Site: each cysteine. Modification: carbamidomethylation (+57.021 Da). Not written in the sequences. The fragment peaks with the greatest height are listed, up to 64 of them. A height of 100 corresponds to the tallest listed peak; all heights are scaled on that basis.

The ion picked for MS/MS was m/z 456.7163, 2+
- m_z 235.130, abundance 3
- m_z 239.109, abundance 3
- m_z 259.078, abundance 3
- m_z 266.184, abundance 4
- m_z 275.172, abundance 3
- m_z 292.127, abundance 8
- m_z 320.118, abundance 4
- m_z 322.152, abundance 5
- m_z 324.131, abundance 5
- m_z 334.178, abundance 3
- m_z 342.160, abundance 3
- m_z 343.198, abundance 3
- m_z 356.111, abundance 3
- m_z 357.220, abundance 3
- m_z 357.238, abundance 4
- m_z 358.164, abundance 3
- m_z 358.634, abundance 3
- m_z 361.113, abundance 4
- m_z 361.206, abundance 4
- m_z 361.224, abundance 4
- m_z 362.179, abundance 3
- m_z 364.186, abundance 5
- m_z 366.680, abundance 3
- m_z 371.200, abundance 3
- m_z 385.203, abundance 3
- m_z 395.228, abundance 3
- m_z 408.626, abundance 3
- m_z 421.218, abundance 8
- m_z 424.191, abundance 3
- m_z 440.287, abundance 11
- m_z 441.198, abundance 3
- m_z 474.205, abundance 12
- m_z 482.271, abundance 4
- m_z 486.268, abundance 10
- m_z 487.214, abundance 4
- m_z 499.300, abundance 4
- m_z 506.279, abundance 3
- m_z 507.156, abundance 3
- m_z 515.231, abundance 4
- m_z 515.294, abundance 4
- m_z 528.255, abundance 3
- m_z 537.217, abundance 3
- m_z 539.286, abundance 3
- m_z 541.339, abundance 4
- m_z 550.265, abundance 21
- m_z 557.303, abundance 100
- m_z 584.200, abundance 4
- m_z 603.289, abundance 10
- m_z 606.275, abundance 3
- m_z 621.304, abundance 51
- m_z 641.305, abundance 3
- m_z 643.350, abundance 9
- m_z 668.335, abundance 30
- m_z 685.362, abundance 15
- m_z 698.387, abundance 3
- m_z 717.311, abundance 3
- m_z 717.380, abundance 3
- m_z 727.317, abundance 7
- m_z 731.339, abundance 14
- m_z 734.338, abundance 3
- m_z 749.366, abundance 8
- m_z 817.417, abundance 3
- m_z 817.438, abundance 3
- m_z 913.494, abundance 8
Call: YQAEVM(ox)R - 99%
Modifications: oxidation on M6 | Calculated monoisotopic mass: 911.4171 Da | Precursor mass error: +1.0 ppm | Backbone bonds with an ion: 5 of 6 | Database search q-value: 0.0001 | Precursor neutral mass: 911.418 Da
Peaks accounted for:
ion	m/z
y5-CH4SO	557.303
y5	621.304
y4	550.265
y6-CH4SO	685.362
y6-H2O	731.339
b4-H2O	474.205
y4-CH4SO	486.268
y5-H2O	603.289
y6	749.366
y3	421.218
b2	292.127
y2	322.152
y3-CH4SO	357.220

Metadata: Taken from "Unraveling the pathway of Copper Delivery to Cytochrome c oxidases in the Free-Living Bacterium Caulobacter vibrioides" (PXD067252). Sample: Caulobacter vibrioides NA1000. The protease here was trypsin. These spectra were measured on timsTOF Pro.